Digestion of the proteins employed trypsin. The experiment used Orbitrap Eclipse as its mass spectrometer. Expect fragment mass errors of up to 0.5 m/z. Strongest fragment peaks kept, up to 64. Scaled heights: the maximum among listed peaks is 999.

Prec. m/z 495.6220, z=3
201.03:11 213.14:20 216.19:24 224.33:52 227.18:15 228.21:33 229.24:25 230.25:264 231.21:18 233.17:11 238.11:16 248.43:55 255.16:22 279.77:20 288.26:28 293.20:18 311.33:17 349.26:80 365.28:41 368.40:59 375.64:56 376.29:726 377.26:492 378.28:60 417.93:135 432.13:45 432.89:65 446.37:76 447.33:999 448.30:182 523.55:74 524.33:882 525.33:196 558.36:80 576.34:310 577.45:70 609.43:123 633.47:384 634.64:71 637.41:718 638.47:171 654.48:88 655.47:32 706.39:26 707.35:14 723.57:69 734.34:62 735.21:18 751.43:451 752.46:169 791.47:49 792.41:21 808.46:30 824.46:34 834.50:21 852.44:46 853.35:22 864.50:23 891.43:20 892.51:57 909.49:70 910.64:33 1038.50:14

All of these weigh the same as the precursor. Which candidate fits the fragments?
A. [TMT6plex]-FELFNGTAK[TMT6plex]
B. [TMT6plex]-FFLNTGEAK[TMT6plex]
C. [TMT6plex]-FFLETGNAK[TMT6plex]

It's B: [TMT6plex]-FFLNTGEAK[TMT6plex]. Matches (b and y ions) = 5 for A, 14 for B and 7 for C.

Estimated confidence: 99%
Fragment matches: 224.33 -> y_2(2+) | 349.26 -> a_1 | 376.29 -> y_1 | 417.93 -> b_5-H2O(2+) | 446.37 -> b_6-H2O(2+) | 447.33 -> y_2 | 448.30 -> y_2 iso1 | 524.33 -> b_2 | 525.33 -> b_2 iso1 | 558.36 -> y_3-H2O | 576.34 -> y_3 | 577.45 -> y_3 iso1 | 609.43 -> a_3 | 633.47 -> y_4 | 634.64 -> y_4 iso1 | 637.41 -> b_3 | 638.47 -> b_3 iso1 | 751.43 -> b_4 | 752.46 -> b_4 iso1 | 834.50 -> b_5-H2O | 852.44 -> b_5 | 853.35 -> b_5 iso1 | 892.51 -> b_6-NH3 | 909.49 -> b_6 | 910.64 -> b_6 iso1